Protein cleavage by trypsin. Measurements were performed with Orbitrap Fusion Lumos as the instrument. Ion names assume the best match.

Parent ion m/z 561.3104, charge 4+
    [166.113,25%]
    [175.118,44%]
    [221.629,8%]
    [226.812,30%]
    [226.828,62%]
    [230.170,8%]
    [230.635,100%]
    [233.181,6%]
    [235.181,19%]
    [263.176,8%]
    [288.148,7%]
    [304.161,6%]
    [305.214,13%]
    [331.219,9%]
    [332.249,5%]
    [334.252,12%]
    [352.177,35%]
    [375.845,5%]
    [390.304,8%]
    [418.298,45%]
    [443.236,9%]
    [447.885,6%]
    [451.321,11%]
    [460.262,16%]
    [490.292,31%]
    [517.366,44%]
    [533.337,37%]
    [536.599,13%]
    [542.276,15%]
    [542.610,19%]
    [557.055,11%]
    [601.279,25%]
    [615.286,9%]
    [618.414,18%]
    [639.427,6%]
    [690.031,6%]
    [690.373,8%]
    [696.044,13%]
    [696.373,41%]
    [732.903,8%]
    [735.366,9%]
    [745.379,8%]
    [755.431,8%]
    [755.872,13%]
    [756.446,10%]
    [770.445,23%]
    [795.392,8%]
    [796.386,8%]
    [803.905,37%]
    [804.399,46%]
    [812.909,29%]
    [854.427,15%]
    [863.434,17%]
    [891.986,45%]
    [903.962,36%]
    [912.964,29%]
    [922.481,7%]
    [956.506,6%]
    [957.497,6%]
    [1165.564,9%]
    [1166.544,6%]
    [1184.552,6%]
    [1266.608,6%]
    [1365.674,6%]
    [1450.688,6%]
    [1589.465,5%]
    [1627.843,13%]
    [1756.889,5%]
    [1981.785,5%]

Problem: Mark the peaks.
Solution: 175.118 (y1+); 331.219 (y2+); 166.113 (y2++); 460.262 (y3+); 230.635 (y3++); 288.148 (y4++); 352.177 (y6++); 601.279 (y11++); 812.909 (y15++); 542.276 (y15+++); 863.434 (y16++); 912.964 (y17++); 418.298 (b1+); 517.366 (b2+); 618.414 (b3+); 770.445 (b12++); 891.986 (b15++); 956.506 (b16++); 443.236 (y3-NH3+); 615.286 (y5-NH3+); 755.872 (y14-NH3++); 803.905 (y15-H2O++); 804.399 (y15-NH3++); 854.427 (y16-H2O++); 903.962 (y17-H2O++); 390.304 (a1+); 557.055 (precursor-NH3++++); 305.214 (tag ion); 542.610 (y15+++ isotope)

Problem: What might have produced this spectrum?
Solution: [+304.2071]-LVTPGIRPQGSEAGDQ[+0.9840]RR
Posterior probability: 99%
Also possible: nothing close